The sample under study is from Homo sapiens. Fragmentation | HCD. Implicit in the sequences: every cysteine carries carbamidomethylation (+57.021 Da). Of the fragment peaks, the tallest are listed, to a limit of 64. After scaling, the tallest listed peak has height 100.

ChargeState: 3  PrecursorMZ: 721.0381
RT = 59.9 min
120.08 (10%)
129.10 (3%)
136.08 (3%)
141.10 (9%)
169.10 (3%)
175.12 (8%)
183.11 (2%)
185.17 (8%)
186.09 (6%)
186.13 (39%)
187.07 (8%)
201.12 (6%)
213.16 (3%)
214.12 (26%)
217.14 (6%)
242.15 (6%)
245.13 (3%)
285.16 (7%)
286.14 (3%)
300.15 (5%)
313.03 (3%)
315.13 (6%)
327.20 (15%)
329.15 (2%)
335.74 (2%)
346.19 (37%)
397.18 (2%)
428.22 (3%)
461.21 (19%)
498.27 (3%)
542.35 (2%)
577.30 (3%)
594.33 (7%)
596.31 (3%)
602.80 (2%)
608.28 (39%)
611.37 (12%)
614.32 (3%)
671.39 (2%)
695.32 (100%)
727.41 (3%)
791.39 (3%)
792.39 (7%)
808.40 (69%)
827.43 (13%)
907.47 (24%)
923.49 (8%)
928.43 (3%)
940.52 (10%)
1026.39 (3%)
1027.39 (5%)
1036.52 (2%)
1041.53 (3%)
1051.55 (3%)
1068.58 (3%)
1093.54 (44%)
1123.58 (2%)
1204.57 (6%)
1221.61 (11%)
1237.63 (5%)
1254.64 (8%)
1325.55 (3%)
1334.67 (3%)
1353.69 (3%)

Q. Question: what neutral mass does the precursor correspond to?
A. The neutral mass is 2160.092 Da, from (m/z − 1.00728) × 3.

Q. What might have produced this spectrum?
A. NVLGNLSEIQGEVLSFDGNR
Confidence: 0.99

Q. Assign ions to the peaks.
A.
175.12,y1
346.19,y3
461.21,y4
608.28,y5
695.32,y6
808.40,y7
907.47,y8
1036.52,y9
1093.54,y10
1334.67,y12
214.12,b2
327.20,b3
498.27,b5
827.43,b8
940.52,b9
1068.58,b10
1254.64,b12
329.15,y3-NH3
1204.57,y11-NH3
594.33,b6-NH3
923.49,b9-NH3
1051.55,b10-NH3
1237.63,b12-NH3
186.13,a2
183.11,int(LS-H2O)
185.17,int(VL-CO)
186.09,int(QG)
187.07,int(GE)
201.12,int(LS)
213.16,int(VL)
242.15,int(IQ)
285.16,int(LGN)
286.14,int(GEV)
315.13,int(QGE)
428.22,int(EIQG)
120.08,imm(F)

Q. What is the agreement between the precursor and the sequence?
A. The m/z calculates to 721.0343, so the error is +5.3 ppm.

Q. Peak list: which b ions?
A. b2, b3, b5, b8, b9, b10 and b12.